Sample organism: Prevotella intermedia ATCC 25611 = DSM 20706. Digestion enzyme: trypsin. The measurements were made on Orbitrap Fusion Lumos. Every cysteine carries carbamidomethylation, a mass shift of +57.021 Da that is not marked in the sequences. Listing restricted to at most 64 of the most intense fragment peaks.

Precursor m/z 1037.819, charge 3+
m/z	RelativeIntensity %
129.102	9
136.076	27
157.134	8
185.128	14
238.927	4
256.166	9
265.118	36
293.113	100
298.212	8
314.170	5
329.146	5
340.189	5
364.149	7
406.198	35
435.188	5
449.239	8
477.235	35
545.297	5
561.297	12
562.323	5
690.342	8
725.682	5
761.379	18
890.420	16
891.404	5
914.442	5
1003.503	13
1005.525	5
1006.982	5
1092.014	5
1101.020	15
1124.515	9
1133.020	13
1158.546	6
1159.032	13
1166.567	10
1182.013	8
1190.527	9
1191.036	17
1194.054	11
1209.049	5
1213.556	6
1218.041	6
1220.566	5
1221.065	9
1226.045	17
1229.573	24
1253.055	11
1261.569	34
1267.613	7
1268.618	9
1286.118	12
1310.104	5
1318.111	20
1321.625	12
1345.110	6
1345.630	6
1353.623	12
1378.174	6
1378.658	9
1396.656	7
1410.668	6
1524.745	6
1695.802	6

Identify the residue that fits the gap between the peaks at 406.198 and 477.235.
Taking the difference yields 71.037, in agreement with alanine (A), residue mass 71.037.

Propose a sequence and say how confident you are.
YEIALAADSTNGFSM(+15.99)KETYLEAENGKDK (secure)

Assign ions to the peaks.
129.102 -> y1-18; 136.076 -> Imm-Y; 157.134 -> IA-28 internal; 185.128 -> IA internal; 256.166 -> ALA internal; 265.118 -> a2; 293.113 -> b2; 298.212 -> IAL internal; 314.170 -> EIA internal; 406.198 -> b3; 449.239 -> a4; 477.235 -> b4; 561.297 -> y5; 690.342 -> y6; 761.379 -> y7; 890.420 -> y8; 1003.503 -> y9; 1101.020 -> y20-64^2; 1124.515 -> y20-17^2; 1133.020 -> y20^2; 1166.567 -> y10; 1182.013 -> y21-17^2; 1190.527 -> y21^2; 1191.036 -> y21^2 M+1; 1194.054 -> y22-64^2; 1226.045 -> y22^2; 1229.573 -> y23-64^2; 1253.055 -> y23-17^2; 1261.569 -> y23^2; 1267.613 -> y11; 1268.618 -> y11 M+1; 1286.118 -> y24-64^2; 1318.111 -> y24^2; 1345.110 -> y25-17^2; 1353.623 -> b13; 1378.658 -> y12-18; 1396.656 -> y12; 1524.745 -> y13

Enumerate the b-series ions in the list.
b2, b3, b4 and b13.

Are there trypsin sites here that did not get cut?
Yes; the enzyme missed 2, after K16 and K26.

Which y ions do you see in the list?
y5, y6, y7, y8, y9, y10, y11, y12, y13, y20, y21, y22, y23 and y24.

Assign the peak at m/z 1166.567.
The ion observed at m/z 1166.567 is y10. It represents the last 10 residues (YLEAENGKDK), charge 1+.